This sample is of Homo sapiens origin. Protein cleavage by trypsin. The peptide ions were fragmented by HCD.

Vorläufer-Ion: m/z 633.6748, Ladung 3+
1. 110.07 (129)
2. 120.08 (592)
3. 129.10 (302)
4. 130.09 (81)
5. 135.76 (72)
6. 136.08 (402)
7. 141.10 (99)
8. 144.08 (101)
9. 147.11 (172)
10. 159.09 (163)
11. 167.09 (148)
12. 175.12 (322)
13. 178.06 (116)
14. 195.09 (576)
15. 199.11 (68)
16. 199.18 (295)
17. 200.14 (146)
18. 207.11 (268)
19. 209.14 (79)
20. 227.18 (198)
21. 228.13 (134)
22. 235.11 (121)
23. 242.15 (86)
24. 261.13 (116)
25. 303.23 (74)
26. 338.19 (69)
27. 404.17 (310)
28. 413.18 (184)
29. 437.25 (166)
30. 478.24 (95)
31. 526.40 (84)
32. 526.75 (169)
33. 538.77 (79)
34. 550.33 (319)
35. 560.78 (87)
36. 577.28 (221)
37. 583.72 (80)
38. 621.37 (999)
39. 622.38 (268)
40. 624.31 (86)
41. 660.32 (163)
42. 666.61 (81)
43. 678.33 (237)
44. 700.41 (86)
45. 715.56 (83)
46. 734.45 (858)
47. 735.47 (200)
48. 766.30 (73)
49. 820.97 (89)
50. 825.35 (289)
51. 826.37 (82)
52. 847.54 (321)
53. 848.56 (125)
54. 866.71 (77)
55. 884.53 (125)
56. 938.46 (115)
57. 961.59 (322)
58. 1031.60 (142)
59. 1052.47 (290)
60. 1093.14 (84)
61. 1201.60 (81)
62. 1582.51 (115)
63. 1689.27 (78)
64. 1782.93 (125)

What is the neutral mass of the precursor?
Neutral mass: 1898.003 Da; formula: (m/z − 1.00728) × 3.

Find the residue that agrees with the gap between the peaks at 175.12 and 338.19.
Spacing 163.07 -> tyrosine (Y), residue mass 163.06.

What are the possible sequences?
GHPDVATM(+15.99)LNILALVYR - almost certain

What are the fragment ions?
y5 (621.37); y6 (734.45); b2 (195.09); Y immonium (136.08); y8 (961.59); y1 (175.12); y7 (847.54); y4 (550.33); b8-H2O 2+ (404.17); int(IL-CO) (199.18); b10 (1052.47); b8 (825.35); b7 (678.33); b6 (577.28); int(IL) (227.18); b8 2+ (413.18); b10 2+ (526.75); y3 (437.25); b7-H2O (660.32); a2 (167.09); int(LN-CO) (200.14); int(LN) (228.13); H immonium (110.07); int(M(+15.99)L) (261.13); y2 (338.19)